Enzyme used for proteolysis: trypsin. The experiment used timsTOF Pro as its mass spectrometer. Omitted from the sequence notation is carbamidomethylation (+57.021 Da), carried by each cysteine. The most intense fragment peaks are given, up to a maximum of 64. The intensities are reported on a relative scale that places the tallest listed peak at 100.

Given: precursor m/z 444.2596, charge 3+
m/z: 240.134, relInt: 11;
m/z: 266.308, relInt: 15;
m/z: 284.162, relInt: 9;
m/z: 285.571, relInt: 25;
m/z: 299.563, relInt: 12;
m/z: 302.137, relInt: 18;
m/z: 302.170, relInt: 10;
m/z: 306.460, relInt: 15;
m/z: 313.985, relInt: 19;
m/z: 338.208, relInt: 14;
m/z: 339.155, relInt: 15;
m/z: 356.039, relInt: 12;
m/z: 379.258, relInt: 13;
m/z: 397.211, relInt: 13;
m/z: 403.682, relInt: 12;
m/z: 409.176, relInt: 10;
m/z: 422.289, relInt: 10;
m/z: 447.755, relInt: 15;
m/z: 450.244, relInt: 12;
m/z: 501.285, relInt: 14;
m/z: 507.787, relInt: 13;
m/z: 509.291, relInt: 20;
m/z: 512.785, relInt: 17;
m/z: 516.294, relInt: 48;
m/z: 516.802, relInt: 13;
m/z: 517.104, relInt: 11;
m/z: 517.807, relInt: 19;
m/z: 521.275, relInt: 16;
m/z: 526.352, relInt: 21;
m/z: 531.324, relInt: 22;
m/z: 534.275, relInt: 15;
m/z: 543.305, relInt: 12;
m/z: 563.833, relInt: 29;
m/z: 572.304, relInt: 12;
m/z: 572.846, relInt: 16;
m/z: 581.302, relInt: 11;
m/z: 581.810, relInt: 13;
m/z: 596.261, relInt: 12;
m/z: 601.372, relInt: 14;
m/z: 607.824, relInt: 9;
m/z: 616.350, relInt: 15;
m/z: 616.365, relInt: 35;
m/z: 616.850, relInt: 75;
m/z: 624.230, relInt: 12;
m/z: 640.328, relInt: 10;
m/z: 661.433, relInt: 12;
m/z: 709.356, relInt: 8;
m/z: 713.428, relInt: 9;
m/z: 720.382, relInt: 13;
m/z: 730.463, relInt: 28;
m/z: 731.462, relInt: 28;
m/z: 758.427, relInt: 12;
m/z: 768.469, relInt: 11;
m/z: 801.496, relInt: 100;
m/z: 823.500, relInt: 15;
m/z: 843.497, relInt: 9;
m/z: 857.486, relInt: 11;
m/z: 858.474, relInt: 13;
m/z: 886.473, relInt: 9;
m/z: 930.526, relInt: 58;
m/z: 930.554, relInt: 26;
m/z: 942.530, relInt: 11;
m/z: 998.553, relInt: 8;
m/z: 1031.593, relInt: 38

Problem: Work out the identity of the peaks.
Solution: 801.50 is y7+, 930.53 is y8+, 516.29 is y9++, 1031.59 is y9+, 563.83 is y10-H2O++, 730.46 is y6+, 531.32 is y4+, 302.14 is int TEA, 572.85 is y10++, 616.35 is y11++, 507.79 is y9-NH3++, 302.17 is int SLT, 713.43 is y6-NH3+, 284.16 is int SLT-H2O

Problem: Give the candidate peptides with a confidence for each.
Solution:
#1 VSLTEAAKRVEK, 0.99

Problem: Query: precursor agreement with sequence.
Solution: The m/z should be 444.2611 in theory, so the error is -3.5 ppm.